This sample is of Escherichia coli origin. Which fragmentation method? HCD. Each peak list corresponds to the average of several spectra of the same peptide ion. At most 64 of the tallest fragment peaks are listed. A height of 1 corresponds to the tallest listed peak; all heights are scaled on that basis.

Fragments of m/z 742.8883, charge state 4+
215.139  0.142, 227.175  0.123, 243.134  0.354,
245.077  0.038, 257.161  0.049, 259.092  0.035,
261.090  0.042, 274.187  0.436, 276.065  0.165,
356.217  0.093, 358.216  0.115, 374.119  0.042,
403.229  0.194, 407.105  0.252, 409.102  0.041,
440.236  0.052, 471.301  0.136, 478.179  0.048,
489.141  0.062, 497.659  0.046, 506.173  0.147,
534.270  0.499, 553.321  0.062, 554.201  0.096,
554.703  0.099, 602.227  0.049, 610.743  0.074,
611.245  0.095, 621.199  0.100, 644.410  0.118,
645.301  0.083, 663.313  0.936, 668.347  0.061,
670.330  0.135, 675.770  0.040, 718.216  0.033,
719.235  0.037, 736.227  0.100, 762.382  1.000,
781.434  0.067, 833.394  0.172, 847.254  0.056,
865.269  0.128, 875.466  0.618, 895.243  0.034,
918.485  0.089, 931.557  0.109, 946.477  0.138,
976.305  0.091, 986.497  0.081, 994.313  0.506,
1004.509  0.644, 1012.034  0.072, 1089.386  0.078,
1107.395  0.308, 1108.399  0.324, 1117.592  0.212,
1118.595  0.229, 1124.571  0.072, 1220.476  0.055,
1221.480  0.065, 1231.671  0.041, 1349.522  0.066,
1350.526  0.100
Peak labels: {"553.321": "y4", "668.347": "y5 +D", "781.434": "y6 +L", "1124.571": "y9 +DEV", "1012.034": "y18²⁺", "440.236": "b3 +RWP", "670.330": "b5 +TE", "833.394": "b6 +Y", "946.477": "b7 +L", "918.485": "a7"}
Likeliest peptide: RWPTEYLPGIFNASLVDEVLDIHQR 0.90
PTMs: none
Molecular formula: C136H206N36O39
Calculated monoisotopic mass: 2967.5243 Da
Explained intensity: 9%
Bond coverage: 8 of 24
Order not fixed by the main ion series: R1-P3, T4-E5, P8-V16, D17-V19, I22-R25